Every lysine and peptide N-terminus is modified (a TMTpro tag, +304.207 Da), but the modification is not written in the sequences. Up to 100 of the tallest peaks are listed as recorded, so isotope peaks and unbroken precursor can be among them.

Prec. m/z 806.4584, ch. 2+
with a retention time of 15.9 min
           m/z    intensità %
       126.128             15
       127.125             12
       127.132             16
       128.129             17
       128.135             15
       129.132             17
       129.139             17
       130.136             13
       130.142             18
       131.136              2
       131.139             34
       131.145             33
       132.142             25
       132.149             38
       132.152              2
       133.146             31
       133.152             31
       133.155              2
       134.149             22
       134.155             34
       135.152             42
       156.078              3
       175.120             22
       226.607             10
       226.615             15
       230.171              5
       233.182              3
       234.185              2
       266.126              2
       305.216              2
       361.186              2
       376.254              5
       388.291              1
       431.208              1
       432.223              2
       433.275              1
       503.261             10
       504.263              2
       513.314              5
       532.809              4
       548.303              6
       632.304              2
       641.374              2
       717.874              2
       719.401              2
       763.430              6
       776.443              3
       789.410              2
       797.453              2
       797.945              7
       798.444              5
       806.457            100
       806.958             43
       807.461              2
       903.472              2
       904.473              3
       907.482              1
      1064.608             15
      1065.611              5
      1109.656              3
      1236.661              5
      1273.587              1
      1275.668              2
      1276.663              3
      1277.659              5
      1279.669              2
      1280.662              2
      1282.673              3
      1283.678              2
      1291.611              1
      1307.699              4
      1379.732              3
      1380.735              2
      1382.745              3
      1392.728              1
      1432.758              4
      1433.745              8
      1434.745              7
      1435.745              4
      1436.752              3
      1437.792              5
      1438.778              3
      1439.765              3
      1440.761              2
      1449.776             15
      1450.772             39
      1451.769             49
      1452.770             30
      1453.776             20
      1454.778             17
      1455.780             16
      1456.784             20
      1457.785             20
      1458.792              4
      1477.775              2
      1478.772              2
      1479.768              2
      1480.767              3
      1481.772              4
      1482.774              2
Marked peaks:
  175.12 y1
  361.19 y3
  432.22 y4
  503.26 y5
  632.30 y6
  1064.61 y7
  532.81 y7^2+
  1236.66 y9
  376.25 b1
  433.28 b2
  548.30 b3
  1109.66 b5
  1437.79 b9
  719.40 b9^2+
  797.45 precursor-H2O^2+
  797.95 precursor-NH3^2+
  806.46 precursor^2+
  305.22 cleaved tag
  126.13 reporter ion
  127.13 reporter ion
  127.13 reporter ion
  128.13 reporter ion
  128.14 reporter ion
  129.13 reporter ion
  129.14 reporter ion
  130.14 reporter ion
  130.14 reporter ion
  131.14 reporter ion
  131.14 reporter ion
  131.15 reporter ion
  132.14 reporter ion
  132.15 reporter ion
  132.15 reporter ion
  133.15 reporter ion
  133.15 reporter ion
  133.16 reporter ion
  134.15 reporter ion
  134.16 reporter ion
  135.15 reporter ion
  504.26 y5 13C
  798.44 precursor-NH3^2+ 13C
  806.96 precursor^2+ 13C
  807.46 precursor^2+ 13C2
  1065.61 y7 13C
Rank 1: AGDKEAAADR [99%]
Backbone bonds with an ion: 8 of 9
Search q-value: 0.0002
Protein match: Contactin-2 (Cntn2, Q61330)
Residues: 856-865
Species: Mus musculus
Precursor neutral mass: 1610.902 Da
Order not fixed by the main ion series: A8-D9

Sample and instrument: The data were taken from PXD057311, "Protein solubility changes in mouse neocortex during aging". The sample comes from Mus musculus. The sample: run type: fraction series; material: neocortex; fraction: basic pH fraction 54. Protease for the digest: trypsin. Mass spectrometer: Orbitrap Exploris 480. Fragmentation method: HCD.